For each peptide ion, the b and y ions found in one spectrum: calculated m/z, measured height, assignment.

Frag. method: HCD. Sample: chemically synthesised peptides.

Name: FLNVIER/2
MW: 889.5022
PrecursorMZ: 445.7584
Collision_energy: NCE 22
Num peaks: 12
175.119 3 y1
261.160 26 b2
304.162 4 y2
315.682 1 y5 2+
372.224 2 y6 2+
375.203 10 b3
417.246 20 y3
474.271 4 b4
516.314 14 y4
587.355 1 b5
630.357 100 y5
743.441 12 y6

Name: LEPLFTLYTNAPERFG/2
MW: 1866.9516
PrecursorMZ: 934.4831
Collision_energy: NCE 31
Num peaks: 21
243.134 43 b2
340.187 23 b3
379.209 16 y3
453.271 11 b4
508.251 3 y4
584.293 1 y10 2+
600.339 11 b5
605.304 80 y5
676.341 31 y6
701.387 7 b6
790.384 34 y7
813.420 31 y14 2+
891.432 69 y8
977.534 2 b8
1054.495 100 y9
1167.579 39 y10
1263.662 2 b11
1268.627 64 y11
1415.695 43 y12
1528.779 6 y13
1625.832 13 y14

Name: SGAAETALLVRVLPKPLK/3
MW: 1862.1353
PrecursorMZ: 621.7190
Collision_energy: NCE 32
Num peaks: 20
145.061 66 b2
147.113 39 y1
216.098 100 b3
260.197 9 y2
287.135 21 b4
357.250 79 y3
416.178 9 b5
525.363 4 y9 2+
581.905 9 y10 2+
582.397 30 y5
638.447 20 y11 2+
673.966 34 y12 2+
701.346 3 b8
724.490 83 y13 2+
789.011 79 y14 2+
814.430 3 b9
824.530 79 y15 2+
860.048 18 y16 2+
888.559 12 y17 2+
1049.719 4 y9

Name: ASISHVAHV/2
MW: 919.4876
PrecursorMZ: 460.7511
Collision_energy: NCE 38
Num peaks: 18
118.086 9 y1
159.076 29 b2
255.145 100 y2
272.160 1 b3
281.658 27 y5 2+
325.174 42 y6 2+
326.182 83 y3
359.193 3 b4
381.716 5 y7 2+
402.212 1 b8 2+
425.251 39 y4
496.251 14 b5
562.310 24 y5
595.320 30 b6
649.342 57 y6
666.357 14 b7
762.426 6 y7
849.458 3 y8